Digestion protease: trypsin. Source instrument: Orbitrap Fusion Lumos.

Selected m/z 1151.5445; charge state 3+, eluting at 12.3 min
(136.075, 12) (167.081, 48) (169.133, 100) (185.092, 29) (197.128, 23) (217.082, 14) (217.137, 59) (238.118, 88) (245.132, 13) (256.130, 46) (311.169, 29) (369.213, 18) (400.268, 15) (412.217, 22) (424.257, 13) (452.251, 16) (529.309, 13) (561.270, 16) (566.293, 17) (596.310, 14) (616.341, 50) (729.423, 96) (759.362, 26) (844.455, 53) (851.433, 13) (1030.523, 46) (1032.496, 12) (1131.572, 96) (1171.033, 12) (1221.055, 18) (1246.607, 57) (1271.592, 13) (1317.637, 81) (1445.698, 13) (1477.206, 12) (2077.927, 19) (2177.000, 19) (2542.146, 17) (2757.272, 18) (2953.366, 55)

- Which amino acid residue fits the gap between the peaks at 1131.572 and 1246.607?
  Between the peaks lies a gap of 115.035, matching aspartate (D), for which the residue mass is 115.027.

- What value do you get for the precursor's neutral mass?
  3451.612 Da = 3 × (m/z − 1.00728).

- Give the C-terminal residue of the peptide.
  K = lysine.

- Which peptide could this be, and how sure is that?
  {"LMPSAPVNTTTYVADTESEQADTWDLSERPK": "99%"}

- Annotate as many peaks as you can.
  imm Y: 136.075
internal PS-18: 167.081
internal PV-28: 169.133
internal PS: 185.092
internal PV: 197.128
internal DT: 217.082
a2: 217.137
internal PSA-18: 238.118
b2: 245.132
internal PSA: 256.130
internal PVN: 311.169
y3: 400.268
internal PVNT: 412.217
internal PSAPV: 452.251
y4: 529.309
y9^2+: 566.293
y5: 616.341
y6: 729.423
y7: 844.455
y8: 1030.523
y9: 1131.572
y21^2+: 1221.055
y10: 1246.607
y22^2+: 1271.592
y11: 1317.637
y12: 1445.698
y26^2+: 1477.206
y18: 2077.927
y19: 2177.000
y22: 2542.146
y24: 2757.272
y26: 2953.366

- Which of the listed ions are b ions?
  b2.

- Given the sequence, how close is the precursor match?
  That is an error of +0.8 ppm, since the calculated m/z is 1151.5436.

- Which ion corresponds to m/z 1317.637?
  The peak at m/z 1317.637 comes from y11, that is, the last 11 residues (ADTWDLSERPK), charge 1+.